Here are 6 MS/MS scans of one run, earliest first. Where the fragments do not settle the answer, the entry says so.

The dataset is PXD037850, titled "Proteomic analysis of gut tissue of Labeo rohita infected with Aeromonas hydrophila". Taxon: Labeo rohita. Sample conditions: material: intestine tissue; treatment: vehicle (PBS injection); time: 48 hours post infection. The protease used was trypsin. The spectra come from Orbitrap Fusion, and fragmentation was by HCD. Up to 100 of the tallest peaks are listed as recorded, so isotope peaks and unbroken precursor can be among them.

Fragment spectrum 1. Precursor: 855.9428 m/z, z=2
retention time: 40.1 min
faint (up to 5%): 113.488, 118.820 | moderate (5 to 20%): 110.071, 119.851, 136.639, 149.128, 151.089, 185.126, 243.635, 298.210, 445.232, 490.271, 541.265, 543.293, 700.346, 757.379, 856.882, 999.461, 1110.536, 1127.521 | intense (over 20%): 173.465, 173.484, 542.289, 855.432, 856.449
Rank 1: LALSQAQQNSGAPGPSGK
Chance of being right: 90%
Alternative assignments: nothing close
Peak annotations: 445.232 y5+; 542.289 y6+; 757.379 y9+; 1127.521 y12+; 185.126 b2+; 298.210 b3+; 543.293 y6+ isotope

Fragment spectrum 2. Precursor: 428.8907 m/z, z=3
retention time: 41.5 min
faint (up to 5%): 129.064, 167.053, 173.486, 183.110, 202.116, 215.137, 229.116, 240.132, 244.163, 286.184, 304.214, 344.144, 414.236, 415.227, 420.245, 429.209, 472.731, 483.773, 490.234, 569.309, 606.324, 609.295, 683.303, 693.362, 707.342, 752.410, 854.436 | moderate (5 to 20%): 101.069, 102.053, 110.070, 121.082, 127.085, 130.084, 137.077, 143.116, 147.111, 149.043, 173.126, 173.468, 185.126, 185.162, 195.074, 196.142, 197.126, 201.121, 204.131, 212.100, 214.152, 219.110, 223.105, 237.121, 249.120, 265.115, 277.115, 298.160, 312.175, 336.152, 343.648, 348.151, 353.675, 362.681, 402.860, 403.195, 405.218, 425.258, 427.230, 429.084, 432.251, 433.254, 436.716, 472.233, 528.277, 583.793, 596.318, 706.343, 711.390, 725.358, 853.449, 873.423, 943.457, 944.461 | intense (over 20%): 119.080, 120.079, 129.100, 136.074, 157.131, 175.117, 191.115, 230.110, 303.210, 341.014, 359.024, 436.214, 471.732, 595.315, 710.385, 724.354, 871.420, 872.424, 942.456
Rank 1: TQIAFEYEKR
Chance of being right: 99%
Alternative assignments: nothing close
Peak annotations: 175.117 y1+; 303.210 y2+; 432.251 y3+; 595.315 y4+; 298.160 y4++; 724.354 y5+; 362.681 y5++; 871.420 y6+; 436.214 y6++; 942.456 y7+; 471.732 y7++; 528.277 y8++; 230.110 b2+; 286.184 y2-NH3+; 415.227 y3-NH3+; 706.343 y5-H2O+; 353.675 y5-H2O++; 583.793 y9-NH3++; 212.100 b2-H2O+; 202.116 a2+; 157.131 internal-IA-CO; 185.126 internal-IA; 191.115 internal-AF-CO; 219.110 internal-AF; 249.120 internal-FE-CO; 277.115 internal-FE; 348.151 internal-AFE; 101.069 imm(Q); 102.053 imm(E); 120.079 imm(F); 136.074 imm(Y); 121.082 imm(F) isotope; 137.077 imm(Y) isotope; 304.214 y2+ isotope; 433.254 y3+ isotope; 436.716 y6++ isotope; 472.233 y7++ isotope; 472.731 y7++ 2nd isotope; 596.318 y4+ isotope; 707.342 y5-H2O+ isotope; 725.358 y5+ isotope; 872.424 y6+ isotope; 873.423 y6+ 2nd isotope; 943.457 y7+ isotope; 944.461 y7+ 2nd isotope

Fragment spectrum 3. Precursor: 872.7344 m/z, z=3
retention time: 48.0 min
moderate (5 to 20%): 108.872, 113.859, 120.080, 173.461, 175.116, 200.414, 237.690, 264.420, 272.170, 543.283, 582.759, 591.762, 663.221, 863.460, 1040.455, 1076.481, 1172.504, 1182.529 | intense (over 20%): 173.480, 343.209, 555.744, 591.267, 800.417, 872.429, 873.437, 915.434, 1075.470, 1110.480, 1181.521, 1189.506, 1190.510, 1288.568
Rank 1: RPDQQQNGGEAFVNC(cam)DGTVAEAPR
Chance of being right: 90%
Alternative assignments: nothing close
Peak annotations: 175.116 y1+; 272.170 y2+; 343.209 y3+; 543.283 y5+; 800.417 y8+; 915.434 y9+; 1075.470 y10+; 1189.506 y11+; 1288.568 y12+; 1110.480 b10+; 555.744 b10++; 1181.521 b11+; 591.267 b11++; 1172.504 y11-NH3+; 582.759 b11-NH3++; 120.080 imm(F); 1076.481 y10+ isotope; 1182.529 b11+ isotope; 1190.510 y11+ isotope

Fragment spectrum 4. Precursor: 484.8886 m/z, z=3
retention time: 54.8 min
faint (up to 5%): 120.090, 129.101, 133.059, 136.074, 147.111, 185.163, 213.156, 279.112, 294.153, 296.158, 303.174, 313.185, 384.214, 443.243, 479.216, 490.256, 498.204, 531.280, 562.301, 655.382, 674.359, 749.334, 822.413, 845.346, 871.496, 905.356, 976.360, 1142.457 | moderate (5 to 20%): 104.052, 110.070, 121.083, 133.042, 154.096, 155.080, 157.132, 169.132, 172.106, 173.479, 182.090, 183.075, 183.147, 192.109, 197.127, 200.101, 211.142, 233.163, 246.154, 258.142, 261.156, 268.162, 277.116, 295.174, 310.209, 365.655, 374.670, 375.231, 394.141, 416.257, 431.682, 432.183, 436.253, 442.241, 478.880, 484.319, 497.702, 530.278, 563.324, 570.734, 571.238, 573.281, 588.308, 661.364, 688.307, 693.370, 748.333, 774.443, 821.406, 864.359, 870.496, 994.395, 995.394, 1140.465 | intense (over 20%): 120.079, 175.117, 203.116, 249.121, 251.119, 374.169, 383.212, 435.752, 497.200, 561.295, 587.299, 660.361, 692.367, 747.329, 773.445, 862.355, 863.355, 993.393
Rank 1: QAIFMDC(cam)GFHAR
Chance of being right: 99%
Alternative assignments: nothing close
Peak annotations: 175.117 y1+; 246.154 y2+; 383.212 y3+; 192.109 y3++; 530.278 y4+; 587.299 y5+; 294.153 y5++; 747.329 y6+; 374.169 y6++; 862.355 y7+; 431.682 y7++; 993.393 y8+; 497.200 y8++; 1140.465 y9+; 570.734 y9++; 200.101 b2+; 313.185 b3+; 365.655 y6-NH3++; 976.360 y8-NH3+; 182.090 b2-H2O+; 183.075 b2-NH3+; 295.174 b3-H2O+; 296.158 b3-NH3+; 442.241 b4-H2O+; 573.281 b5-H2O+; 688.307 b6-H2O+; 905.356 b8-H2O+; 172.106 a2+; 478.880 precursor-H2O+++; 233.163 internal-IF-CO; 251.119 internal-FM-CO; 261.156 internal-IF; 279.112 internal-FM; 394.141 internal-FMD; 104.052 imm(M); 110.070 imm(H); 120.079 imm(F); 133.042 imm(C(cam)); 121.083 imm(F) isotope; 374.670 y6++ isotope; 384.214 y3+ isotope; 432.183 y7++ isotope; 443.243 b4-H2O+ isotope; 479.216 precursor-H2O+++ isotope; 497.702 y8++ isotope; 498.204 y8++ 2nd isotope; 531.280 y4+ isotope; 571.238 y9++ isotope; 588.308 y5+ isotope; 748.333 y6+ isotope; 749.334 y6+ 2nd isotope; 863.355 y7+ isotope; 864.359 y7+ 2nd isotope; 994.395 y8+ isotope; 995.394 y8+ 2nd isotope
Probable co-eluting peptide: VPLVADSLR [z=2] - 197.127 b2+; 310.209 b3+; 375.231 y3+; 490.256 y4+; 561.295 y5+; 660.361 y6+; 773.445 y7+; 870.496 y8+

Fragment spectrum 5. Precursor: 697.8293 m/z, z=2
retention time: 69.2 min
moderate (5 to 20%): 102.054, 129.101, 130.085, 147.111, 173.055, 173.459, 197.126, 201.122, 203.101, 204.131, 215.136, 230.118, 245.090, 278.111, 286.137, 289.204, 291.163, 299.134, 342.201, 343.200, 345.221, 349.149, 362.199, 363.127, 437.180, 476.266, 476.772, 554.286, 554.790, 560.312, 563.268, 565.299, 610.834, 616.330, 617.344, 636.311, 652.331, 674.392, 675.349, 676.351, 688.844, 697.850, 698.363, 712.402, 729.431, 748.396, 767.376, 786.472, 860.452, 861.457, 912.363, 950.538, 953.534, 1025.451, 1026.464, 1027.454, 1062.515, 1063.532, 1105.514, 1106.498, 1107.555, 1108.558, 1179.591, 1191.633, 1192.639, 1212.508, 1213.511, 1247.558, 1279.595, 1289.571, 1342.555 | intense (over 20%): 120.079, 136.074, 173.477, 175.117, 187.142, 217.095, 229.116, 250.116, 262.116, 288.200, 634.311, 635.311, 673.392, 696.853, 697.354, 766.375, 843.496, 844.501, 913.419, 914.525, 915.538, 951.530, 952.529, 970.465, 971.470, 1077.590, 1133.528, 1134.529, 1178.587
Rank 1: FNYGFNSNYLR
Chance of being right: 99%
Alternative assignments: nothing close
Peak annotations: 175.117 y1+; 288.200 y2+; 565.299 y4+; 652.331 y5+; 766.375 y6+; 970.465 y8+; 1133.528 y9+; 1247.558 y10+; 262.116 b2+; 245.090 b2-NH3+; 349.149 internal-FNS; 120.079 imm(F); 136.074 imm(Y); 289.204 y2+ isotope; 767.376 y6+ isotope; 971.470 y8+ isotope; 1134.529 y9+ isotope

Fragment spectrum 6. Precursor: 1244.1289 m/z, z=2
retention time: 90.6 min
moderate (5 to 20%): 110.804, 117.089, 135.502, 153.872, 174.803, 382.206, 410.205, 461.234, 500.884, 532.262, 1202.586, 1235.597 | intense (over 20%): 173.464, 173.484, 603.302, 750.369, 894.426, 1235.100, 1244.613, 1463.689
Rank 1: QQGIQENLIQSDAQALFAAGEQK
Chance of being right: 60%
Alternative assignments: nothing close
Peak annotations: 461.234 y4+; 532.262 y5+; 603.302 y6+; 750.369 y7+; 1463.689 y14+; 410.205 b4-NH3+; 894.426 b8-NH3+; 1235.100 precursor-H2O++; 1235.597 precursor-H2O++ isotope